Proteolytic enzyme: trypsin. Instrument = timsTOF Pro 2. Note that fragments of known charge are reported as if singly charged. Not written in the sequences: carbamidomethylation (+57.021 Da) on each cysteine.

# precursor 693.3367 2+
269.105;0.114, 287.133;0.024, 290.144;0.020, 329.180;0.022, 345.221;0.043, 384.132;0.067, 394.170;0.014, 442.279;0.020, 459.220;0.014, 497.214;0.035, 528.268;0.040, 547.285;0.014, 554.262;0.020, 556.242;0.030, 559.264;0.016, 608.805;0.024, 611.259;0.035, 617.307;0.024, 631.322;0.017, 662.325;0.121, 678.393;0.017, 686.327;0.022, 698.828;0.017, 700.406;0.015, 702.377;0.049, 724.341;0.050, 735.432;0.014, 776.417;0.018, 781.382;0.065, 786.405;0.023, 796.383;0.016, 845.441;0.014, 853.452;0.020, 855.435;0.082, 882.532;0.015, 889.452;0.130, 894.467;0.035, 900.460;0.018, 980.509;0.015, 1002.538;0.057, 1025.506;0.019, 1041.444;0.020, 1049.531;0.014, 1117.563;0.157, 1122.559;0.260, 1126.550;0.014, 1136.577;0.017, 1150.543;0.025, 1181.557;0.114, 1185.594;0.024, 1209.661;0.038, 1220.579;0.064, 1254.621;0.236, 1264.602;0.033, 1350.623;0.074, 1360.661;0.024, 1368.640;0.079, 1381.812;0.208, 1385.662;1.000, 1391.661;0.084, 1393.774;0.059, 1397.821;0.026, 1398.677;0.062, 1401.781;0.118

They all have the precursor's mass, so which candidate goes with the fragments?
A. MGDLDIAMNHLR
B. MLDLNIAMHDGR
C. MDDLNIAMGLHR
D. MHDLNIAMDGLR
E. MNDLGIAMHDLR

Best fit: D
Counting the matched b and y ions gives 1 for A, 1 for B, 1 for C, 12 for D and 2 for E.

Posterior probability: 85%
Runners-up: MHDLNLAMDGLR: 10%
Peak labels for the leading candidate:
- b2, 269.11
- y3, 345.22
- b3, 384.13
- b4, 497.21
- b5, 611.26
- y6, 662.33
- b6, 724.34
- y8, 889.45
- y9, 1002.54
- b9, 1041.44
- y10, 1117.56
- y11, 1254.62
- p, 1385.66